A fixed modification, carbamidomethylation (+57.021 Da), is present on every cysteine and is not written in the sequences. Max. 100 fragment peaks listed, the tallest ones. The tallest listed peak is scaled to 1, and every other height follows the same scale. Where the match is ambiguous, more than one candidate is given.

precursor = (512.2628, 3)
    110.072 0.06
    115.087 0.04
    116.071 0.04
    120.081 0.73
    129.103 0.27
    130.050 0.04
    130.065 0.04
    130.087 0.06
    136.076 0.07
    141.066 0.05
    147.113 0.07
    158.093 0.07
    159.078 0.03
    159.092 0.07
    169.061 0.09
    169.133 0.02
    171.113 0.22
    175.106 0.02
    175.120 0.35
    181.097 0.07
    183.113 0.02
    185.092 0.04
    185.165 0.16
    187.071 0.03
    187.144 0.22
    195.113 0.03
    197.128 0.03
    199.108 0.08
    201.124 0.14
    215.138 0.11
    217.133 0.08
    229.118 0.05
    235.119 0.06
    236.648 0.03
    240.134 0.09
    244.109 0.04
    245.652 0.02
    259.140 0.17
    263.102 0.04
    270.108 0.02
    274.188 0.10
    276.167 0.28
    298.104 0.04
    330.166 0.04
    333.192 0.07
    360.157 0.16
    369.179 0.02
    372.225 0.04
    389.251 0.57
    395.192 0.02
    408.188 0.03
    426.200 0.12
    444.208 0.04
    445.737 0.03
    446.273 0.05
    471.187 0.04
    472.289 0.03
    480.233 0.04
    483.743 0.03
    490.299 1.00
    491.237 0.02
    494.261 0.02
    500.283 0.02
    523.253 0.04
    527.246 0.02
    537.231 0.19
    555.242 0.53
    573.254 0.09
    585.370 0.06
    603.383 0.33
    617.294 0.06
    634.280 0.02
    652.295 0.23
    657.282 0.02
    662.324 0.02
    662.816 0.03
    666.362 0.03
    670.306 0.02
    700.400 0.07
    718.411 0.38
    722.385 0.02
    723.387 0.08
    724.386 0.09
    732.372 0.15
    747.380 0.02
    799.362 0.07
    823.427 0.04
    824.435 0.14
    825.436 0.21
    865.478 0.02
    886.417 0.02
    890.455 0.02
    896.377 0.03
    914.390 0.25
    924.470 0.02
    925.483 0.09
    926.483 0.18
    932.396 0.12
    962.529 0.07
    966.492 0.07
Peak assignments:
* 175.120 = y1 +R
* 276.167 = y2 +T
* 389.251 = y3 +I
* 490.299 = y4 +T
* 245.652 = y4^2
* 603.383 = y5 +L
* 718.411 = y6 +D
* 865.478 = y7 +F
* 962.529 = y8 +P
* 187.071 = b2 +EG
* 444.208 = b4 +EK
* 573.254 = b5 +E
* 670.306 = b6 +P
* 932.396 = b8 +FD
* 523.253 = b9^2 +L
* 158.093 = y1-NH3
* 259.140 = y2-NH3
* 372.225 = y3-NH3
* 472.289 = y4-H2O
* 236.648 = y4-H2O^2
* 585.370 = y5-H2O
* 700.400 = y6-H2O
* 169.061 = b2-H2O
* 298.104 = b3-H2O
* 426.200 = b4-H2O
* 555.242 = b5-H2O
* 652.295 = b6-H2O
* 799.362 = b7-H2O
* 914.390 = b8-H2O
* 159.078 = a2
* 187.144 = internal-LT-CO
* 197.128 = internal-LT-H2O
* 201.124 = internal-DL-CO
* 215.138 = internal-LT
* 229.118 = internal-DL
* 263.102 = internal-FD
* 330.166 = internal-DLT
* 360.157 = internal-PFD
* 120.081 = imm F
Potential peptides:
* EGEKEPFDLTITR, 99%
Modified residues: none
Mass error: -0.6 ppm
Explained intensity: 64%
Backbone bonds with an ion: 10 of 12
Taxon: Paracoccus denitrificans

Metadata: Organism: Paracoccus denitrificans PD1222. Sample details: strain: PD1222; material: cells; time: mid-exponential phase; extract: SDS lysate, tryptic peptides (SP3). Proteins were cut into peptides with trypsin. Instrument used: Q Exactive.